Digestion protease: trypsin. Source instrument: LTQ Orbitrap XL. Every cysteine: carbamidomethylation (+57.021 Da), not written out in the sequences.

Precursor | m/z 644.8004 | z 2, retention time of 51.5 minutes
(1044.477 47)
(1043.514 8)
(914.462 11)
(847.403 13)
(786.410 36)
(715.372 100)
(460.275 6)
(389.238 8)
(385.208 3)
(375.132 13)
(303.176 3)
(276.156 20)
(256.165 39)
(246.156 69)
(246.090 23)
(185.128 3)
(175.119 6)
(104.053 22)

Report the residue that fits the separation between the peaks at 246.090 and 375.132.
Gap 129.042: glutamate (E), residue mass 129.043.

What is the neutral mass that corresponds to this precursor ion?
1287.586 Da, i.e. (m/z − 1.00728) × 2.

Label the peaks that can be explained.
| m/z | ion |
|---|---|
| 175.119 | y1 |
| 303.176 | y2 |
| 715.372 | y6 |
| 786.410 | y7 |
| 914.462 | y8 |
| 1043.514 | y9 |
| 246.090 | b2 |
| 375.132 | b3 |
| 104.053 | M immonium |

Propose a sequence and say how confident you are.
MNEQAPSVEQR (prob. 99%)